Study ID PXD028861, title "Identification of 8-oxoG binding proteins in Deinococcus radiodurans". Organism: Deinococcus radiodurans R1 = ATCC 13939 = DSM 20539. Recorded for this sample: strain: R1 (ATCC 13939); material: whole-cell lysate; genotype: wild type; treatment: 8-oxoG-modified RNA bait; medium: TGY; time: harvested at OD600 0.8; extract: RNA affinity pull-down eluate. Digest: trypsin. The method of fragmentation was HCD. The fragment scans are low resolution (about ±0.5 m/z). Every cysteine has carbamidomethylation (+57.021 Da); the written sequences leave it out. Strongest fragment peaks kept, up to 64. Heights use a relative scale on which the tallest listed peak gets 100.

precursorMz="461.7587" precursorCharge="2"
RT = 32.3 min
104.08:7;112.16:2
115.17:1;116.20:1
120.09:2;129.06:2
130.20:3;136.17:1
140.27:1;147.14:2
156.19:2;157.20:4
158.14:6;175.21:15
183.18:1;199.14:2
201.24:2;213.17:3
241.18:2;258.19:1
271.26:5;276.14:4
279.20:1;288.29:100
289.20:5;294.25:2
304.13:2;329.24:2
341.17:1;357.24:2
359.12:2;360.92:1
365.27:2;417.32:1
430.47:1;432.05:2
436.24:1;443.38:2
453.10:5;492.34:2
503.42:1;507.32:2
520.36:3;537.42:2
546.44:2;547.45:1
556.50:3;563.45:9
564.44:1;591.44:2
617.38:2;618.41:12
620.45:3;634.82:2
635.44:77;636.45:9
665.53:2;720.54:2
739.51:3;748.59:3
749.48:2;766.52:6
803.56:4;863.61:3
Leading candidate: RTVYDLR
Assignment confidence: 0.99
Lower-ranked matches: none found
Molecular formula: C40H67N13O12; Theoretical neutral mass: 921.5032 Da; Share of listed intensity explained: 67%; Bonds covered: 4 of 6; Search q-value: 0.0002; Measured neutral mass: 921.503 Da; Residues whose order the peaks leave open: T2-Y4
Peak labels: y2 (288.29), b5 (635.44), y1 (175.21), b5-NH3 (618.41), b5 iso1 (636.45), y1-NH3 (158.14), y6 (766.52), y2-NH3 (271.26), y1-H2O (157.20), b4 (520.36), a4 (492.34), b5-H2O (617.38)